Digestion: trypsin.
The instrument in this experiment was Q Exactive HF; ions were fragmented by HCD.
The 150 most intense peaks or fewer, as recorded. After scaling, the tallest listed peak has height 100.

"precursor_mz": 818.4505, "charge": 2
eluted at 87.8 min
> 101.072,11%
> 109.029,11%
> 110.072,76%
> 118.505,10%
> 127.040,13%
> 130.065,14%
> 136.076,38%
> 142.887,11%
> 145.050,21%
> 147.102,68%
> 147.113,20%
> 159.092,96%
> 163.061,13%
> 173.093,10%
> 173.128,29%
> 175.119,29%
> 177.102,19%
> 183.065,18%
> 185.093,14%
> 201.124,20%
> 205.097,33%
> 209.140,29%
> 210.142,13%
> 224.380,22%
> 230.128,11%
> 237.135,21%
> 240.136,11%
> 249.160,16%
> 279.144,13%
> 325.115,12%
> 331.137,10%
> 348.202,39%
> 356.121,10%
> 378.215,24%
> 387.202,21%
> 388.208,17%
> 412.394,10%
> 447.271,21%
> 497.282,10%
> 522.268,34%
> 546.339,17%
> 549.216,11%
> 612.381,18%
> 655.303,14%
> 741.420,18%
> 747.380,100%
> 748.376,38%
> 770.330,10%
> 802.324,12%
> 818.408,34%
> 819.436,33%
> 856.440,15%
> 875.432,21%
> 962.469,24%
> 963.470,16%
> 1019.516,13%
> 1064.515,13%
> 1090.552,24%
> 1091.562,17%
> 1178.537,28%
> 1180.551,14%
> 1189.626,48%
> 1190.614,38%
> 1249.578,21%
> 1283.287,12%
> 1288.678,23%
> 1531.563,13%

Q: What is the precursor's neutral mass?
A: Mass (neutral) 1634.886 Da, computed as (m/z − 1.00728) × 2.

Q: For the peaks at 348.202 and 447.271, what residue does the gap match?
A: The observed gap, 99.069, agrees with the residue mass of valine (V), 99.068.

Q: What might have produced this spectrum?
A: PIHVVAYDEPGAVIR
P(correct): 99%

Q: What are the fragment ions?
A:
110.072,immonium H
136.076,immonium Y
175.119,y1
348.202,b3
447.271,b4
546.339,b5
612.381,y6
741.420,y7
1019.516,y9
1090.552,y10
1091.562,y10 M+1
1189.626,y11
1288.678,y12

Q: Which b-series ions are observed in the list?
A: b3, b4 and b5.

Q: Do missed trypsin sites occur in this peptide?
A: None.

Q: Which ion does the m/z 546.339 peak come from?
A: The ion b5 accounts for m/z 546.339: the first 5 residues (PIHVV), charge 1+.